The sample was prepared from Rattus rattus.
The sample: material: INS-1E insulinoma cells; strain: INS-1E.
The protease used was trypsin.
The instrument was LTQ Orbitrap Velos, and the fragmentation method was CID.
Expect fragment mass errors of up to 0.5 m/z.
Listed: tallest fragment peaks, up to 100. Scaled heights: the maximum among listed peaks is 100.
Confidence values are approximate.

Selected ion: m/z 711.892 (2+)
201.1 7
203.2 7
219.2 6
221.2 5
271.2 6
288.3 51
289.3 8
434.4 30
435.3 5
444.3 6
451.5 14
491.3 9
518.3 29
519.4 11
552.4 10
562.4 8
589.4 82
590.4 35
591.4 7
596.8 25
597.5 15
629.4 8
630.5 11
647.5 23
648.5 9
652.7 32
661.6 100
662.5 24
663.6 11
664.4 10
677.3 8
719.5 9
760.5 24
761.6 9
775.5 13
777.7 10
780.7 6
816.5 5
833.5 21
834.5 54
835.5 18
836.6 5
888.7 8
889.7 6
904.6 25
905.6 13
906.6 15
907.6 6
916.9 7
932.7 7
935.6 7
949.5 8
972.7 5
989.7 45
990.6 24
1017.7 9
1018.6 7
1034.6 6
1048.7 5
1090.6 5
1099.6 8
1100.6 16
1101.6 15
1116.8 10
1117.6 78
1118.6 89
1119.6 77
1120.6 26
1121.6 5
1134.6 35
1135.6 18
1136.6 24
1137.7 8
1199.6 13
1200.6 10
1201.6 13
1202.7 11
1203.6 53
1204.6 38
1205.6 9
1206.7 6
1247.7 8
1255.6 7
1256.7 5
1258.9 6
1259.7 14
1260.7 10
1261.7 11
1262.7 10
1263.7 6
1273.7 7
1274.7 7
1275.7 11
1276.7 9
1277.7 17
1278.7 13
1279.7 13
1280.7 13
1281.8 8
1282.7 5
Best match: [iTRAQ8plex]-EGVEDTLSLR
Probability correct: 99%
Modifications: an iTRAQ 8-plex tag on the N-terminus | Neutral mass: 1421.769 Da | Residues the ladder does not order: L9-R10
Matched peaks:
| m/z | ion |
|---|---|
| 271.2 | y(2)-17 |
| 288.3 | y(2) |
| 434.4 | b(1) |
| 435.3 | b(1)+i |
| 491.3 | b(2) |
| 562.4 | a(3) |
| 589.4 | y(5) |
| 719.5 | b(4) |
| 833.5 | y(7) |
| 834.5 | b(5) |
| 835.5 | b(5)+i |
| 932.7 | y(8) |
| 935.6 | b(6) |
| 989.7 | y(9) |
| 990.6 | y(9)+i |
| 1048.7 | b(7) |
| 1117.6 | b(8)-18 |